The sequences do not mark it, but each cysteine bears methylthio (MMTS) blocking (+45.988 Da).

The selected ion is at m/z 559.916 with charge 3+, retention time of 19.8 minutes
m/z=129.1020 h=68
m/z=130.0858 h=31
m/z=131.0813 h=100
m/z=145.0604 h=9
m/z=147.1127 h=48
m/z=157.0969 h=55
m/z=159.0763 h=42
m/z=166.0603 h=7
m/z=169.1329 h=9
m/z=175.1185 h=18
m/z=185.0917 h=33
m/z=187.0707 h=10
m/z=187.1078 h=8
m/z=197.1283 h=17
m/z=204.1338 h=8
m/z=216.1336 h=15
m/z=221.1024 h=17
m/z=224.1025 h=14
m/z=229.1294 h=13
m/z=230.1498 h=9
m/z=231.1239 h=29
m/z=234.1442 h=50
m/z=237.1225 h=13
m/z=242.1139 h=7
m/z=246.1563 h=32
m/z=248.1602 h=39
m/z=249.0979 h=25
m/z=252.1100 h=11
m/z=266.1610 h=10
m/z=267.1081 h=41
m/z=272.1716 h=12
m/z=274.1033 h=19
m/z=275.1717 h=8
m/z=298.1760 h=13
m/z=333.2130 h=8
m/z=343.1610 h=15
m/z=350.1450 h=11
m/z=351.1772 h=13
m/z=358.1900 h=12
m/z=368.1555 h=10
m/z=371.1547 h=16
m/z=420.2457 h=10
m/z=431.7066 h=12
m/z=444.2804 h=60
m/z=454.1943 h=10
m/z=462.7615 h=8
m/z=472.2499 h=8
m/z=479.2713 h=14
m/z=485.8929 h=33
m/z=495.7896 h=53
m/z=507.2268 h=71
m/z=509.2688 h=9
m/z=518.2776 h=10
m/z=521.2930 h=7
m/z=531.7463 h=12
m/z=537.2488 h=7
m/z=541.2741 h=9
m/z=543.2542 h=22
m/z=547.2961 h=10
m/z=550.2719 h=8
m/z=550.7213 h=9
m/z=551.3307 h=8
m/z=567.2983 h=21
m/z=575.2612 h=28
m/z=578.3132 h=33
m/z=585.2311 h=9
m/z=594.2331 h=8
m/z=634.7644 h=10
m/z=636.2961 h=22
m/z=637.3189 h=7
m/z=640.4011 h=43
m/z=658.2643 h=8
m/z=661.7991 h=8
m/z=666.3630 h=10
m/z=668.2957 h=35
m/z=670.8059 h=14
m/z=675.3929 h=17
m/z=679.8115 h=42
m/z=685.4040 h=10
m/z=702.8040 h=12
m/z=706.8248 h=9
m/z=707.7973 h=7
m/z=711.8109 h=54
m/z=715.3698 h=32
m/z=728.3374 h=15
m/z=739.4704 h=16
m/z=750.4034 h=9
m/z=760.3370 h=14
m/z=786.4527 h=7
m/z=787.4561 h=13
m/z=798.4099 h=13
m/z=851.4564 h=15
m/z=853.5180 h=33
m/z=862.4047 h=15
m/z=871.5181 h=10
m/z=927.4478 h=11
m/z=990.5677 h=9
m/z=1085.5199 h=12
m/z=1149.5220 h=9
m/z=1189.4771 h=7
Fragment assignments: 129.1020: y(1)-H2O, 130.0858: y(1)-NH3, 131.0813: a(2), 147.1127: y(1), 159.0763: b(2), 216.1336: y(2)-H2O, 224.1025: internal PSG-H2O, 234.1442: y(2), 242.1139: internal PSG, 274.1033: internal SGE, 333.2130: y(3), 343.1610: b(4), 358.1900: y(7)(2+), 371.1547: internal PSGE, 420.2457: y(4), 431.7066: y(8)(2+), 507.2268: y(15)(3+), 521.2930: y(5), 531.7463: y(10)(2+), 550.7213: b(11)(2+), 575.2612: y(11)(2+), 578.3132: y(6), 636.2961: y(13)-CH4SO(2+), 668.2957: y(13)(2+), 679.8115: y(14)-CH4SO(2+), 702.8040: y(14)-H2O(2+), 711.8109: y(14)(2+), 715.3698: y(7), 728.3374: y(15)-CH4SO(2+), 760.3370: y(15)(2+), 798.4099: y(8)-CH4SO, 862.4047: y(8), 927.4478: y(9)-CH4SO, 1085.5199: y(11)-CH4SO, 1149.5220: y(11)
Assignment: SAPSGESAEM(ox)HGTSVSK - 0.99
Modifications: oxidation on M10
Chemical formula: C66H108N20O29S
Monoisotopic mass: 1676.7312 Da
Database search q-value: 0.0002
Neutral mass: 1676.726 Da
Peptide ends: one end was not made by the enzyme

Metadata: The sample analysed here came from Marchantia polymorpha. The digest was prepared with trypsin. How were the spectra acquired? On Orbitrap Exploris 480, using HCD.